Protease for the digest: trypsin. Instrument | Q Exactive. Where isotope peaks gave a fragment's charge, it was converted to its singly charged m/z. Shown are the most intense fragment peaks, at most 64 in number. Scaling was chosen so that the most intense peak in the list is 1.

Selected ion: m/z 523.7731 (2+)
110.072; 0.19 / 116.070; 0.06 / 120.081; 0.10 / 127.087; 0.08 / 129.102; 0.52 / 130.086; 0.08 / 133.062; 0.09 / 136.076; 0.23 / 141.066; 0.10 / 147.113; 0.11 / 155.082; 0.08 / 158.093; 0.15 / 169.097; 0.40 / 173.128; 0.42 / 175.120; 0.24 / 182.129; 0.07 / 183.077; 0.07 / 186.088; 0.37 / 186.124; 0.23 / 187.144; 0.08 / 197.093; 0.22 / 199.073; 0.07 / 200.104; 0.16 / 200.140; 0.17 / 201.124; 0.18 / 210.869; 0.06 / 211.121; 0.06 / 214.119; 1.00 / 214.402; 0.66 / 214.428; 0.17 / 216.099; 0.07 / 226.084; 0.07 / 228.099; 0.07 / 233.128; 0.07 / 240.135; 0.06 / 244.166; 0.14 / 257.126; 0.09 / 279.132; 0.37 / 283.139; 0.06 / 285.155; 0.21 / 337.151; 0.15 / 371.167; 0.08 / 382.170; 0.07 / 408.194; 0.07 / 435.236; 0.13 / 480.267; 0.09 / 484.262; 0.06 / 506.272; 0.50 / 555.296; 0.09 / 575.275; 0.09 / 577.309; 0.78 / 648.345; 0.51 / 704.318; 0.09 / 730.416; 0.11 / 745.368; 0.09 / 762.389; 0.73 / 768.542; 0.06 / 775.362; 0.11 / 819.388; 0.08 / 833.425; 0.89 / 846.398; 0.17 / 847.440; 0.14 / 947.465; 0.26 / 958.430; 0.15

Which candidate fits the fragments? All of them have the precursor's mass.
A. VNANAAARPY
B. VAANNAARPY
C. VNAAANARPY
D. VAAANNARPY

Candidate A: VNANAAARPY. Matches (b and y ions) = 10 for A, 5 for B, 8 for C and 4 for D.

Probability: 99%
Peak assignments:
* 136.076 = Imm-Y
* 158.093 = int. NA-CO
* 186.088 = int. NA
* 186.124 = a2
* 197.093 = b2-NH3
* 214.119 = b2
* 257.126 = int. ANA
* 279.132 = y2
* 285.155 = b3
* 371.167 = int. NANA
* 382.170 = b4-NH3
* 435.236 = y3
* 506.272 = y4
* 577.309 = y5
* 648.345 = y6
* 745.368 = y7-NH3
* 762.389 = y7
* 833.425 = y8
* 947.465 = y9